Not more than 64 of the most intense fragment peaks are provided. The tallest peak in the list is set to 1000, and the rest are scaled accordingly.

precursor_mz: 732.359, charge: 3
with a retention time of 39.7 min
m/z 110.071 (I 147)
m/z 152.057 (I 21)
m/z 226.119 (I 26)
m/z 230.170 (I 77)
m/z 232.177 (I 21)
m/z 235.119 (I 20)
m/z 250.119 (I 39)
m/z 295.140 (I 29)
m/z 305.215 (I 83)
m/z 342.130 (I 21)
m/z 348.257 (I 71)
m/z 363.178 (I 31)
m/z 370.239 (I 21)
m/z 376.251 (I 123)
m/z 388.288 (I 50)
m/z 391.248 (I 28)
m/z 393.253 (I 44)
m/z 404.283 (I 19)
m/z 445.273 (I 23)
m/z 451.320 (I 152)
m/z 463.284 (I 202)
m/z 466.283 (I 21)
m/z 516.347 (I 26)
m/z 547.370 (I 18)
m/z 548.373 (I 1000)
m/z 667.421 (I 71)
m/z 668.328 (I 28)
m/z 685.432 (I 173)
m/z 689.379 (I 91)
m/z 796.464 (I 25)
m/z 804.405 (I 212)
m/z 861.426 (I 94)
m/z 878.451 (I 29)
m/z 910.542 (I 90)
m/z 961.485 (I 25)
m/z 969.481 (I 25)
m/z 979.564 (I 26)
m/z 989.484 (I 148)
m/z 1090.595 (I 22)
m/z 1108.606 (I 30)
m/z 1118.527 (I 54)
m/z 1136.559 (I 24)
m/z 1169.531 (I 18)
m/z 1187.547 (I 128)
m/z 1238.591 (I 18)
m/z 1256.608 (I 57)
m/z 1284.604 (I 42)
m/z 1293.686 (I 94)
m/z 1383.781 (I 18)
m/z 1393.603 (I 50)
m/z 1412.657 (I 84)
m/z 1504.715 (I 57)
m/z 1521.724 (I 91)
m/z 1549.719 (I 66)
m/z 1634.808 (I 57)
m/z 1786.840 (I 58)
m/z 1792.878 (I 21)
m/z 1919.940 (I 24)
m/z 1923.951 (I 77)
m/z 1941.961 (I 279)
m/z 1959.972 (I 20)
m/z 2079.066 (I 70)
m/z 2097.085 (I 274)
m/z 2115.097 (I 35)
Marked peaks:
y1 +K(tmtpro): 451.320
y2 +P: 548.373
y3 +H: 685.432
y5 +PQ: 910.542
b1 +(tmtpro)-A: 376.251
b2 +S: 463.284
b4 +PE: 689.379
b5 +D: 804.405
b6 +G: 861.426
b7 +Q: 989.484
b8 +E: 1118.527
y3-18: 667.421
y4-17: 796.464
y6-98: 979.564
y7-98: 1108.606
y9-98: 1293.686
y12-98: 1634.808
b2-18: 445.273
b9-98: 1187.547
b10-98: 1284.604
b11-98: 1412.657
b12-98: 1549.719
a1: 348.257
a7: 961.485
int(PQ): 226.119
int(HP): 235.119
int(PED): 342.130
int(PQH): 363.178
imm H: 110.071
tag ion: 305.215
Candidate peptides: {"(tmtpro)-ASPEDGQES(ph)PQHPK(tmtpro)": "almost certain"}
Modifications: a TMTpro tag on the N-terminus, phosphorylation on S9 and a TMTpro tag on K14 | Formula: C78[13C]14H146N21[15N]4O34P | Theoretical neutral mass: 2194.0553 Da | Intensity explained: 67% | Bond coverage: 11 of 13 | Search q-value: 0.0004 | From protein: Calcineurin-binding protein cabin-1 (Cabin1, G3X8Q1) | Residues: 1694-1707 | Neutral mass: 2194.055 Da | Order not shown by the fragments: P3-E4, P10-Q11

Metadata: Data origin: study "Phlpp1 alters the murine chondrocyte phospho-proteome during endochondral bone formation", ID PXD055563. Sampled organism(s): Mus musculus. The digest was prepared with trypsin. Acquisition was done on Orbitrap Fusion Lumos.